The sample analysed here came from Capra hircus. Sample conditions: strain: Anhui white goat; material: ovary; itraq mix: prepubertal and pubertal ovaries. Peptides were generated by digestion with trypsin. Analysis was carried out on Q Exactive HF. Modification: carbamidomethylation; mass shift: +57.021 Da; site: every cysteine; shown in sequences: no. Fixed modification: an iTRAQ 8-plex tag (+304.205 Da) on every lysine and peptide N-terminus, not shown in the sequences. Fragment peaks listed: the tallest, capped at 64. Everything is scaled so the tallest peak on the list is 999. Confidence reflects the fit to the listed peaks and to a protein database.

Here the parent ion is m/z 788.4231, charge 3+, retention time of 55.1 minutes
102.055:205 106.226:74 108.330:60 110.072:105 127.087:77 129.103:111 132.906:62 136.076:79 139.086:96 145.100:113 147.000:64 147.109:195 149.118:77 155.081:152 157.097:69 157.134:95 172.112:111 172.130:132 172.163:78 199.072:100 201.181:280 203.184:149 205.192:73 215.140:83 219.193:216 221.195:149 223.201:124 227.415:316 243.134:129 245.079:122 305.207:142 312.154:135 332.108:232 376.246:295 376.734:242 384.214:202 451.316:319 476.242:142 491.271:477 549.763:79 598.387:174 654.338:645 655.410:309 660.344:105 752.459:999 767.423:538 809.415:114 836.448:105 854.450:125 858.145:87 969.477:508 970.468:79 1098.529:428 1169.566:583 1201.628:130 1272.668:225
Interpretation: ADYISDEALESLPGFK
Confidence: 99%
Mods: only the fixed ones | Molecular formula: C93[13C]14H167N23[15N]2O34 | Calculated monoisotopic mass: 2362.2518 Da | Precursor mass error: -1.8 ppm | Intensity explained: 60% | Cleavages seen: 12 of 15 | Observed mass: 2362.247 Da
Peak labels: 102.055 = imm(E), 127.087 = internal-PG-CO, 136.076 = imm(Y), 155.081 = internal-PG, 215.140 = internal-LE-CO, 243.134 = internal-LE, 332.108 = internal-SDE, 376.246 = b(1), 376.734 = y(4)++, 451.316 = y(1), 491.271 = b(2), 598.387 = y(2), 654.338 = b(3), 655.410 = y(3), 752.459 = y(4), 767.423 = b(4), 836.448 = b(5)-H2O, 854.450 = b(5), 969.477 = b(6), 1098.529 = b(7), 1169.566 = b(8)